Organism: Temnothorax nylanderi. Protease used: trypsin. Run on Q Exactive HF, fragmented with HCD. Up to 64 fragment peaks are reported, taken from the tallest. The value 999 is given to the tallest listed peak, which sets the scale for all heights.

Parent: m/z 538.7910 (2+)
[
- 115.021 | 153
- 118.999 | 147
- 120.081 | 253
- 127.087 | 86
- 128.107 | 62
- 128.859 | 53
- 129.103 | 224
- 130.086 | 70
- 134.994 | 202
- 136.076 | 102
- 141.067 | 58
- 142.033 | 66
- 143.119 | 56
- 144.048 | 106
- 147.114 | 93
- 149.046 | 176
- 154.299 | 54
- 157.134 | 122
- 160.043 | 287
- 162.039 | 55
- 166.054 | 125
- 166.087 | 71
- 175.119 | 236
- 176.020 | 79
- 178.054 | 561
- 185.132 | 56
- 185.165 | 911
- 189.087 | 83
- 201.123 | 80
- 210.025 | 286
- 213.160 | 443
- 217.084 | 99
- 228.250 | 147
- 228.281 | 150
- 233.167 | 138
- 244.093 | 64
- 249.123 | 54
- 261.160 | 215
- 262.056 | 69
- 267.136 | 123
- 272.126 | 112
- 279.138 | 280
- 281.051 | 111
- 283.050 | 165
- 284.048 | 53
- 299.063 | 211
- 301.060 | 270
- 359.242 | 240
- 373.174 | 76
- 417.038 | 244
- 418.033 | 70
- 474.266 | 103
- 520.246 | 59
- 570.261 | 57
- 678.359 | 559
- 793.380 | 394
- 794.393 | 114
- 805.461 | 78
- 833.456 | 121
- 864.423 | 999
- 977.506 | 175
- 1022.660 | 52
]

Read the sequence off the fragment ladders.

With m/z 538.7910 and charge 2+, the precursor has a neutral mass of 1075.567 Da.

y fragments, read from the C-terminus, starting with one water and one proton (19.018):
y1 175.119: +156.101 = R
y3 359.242: +184.123 = a gap consistent with A + L/I
y4 474.266: +115.024 = D
y6 678.359: +204.093 = a gap consistent with F + G
y7 793.380: +115.021 = D
y8 864.423: +71.043 = A
y9 977.506: +113.083 = L/I
From: last y ion; to: whole peptide (MH+); difference: 99.07 = V

That gives VLAD[204.093 Da]D[184.123 Da]R; these steps do not settle the rest. L = Leu or Ile.

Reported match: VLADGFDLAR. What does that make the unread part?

The gap of 204.093 is GF, calculated 204.090.
The gap of 184.123 is LA, calculated 184.121.
The whole peptide comes to 1075.566 Da, against 1075.567 measured.

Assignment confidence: 0.99
Explained peaks: 120.081 is immonium F, 175.119 is y1, 185.165 is a2, 213.160 is b2, 244.093 is int ADG, 359.242 is y3, 474.266 is y4, 678.359 is y6, 793.380 is y7, 864.423 is y8, 977.506 is y9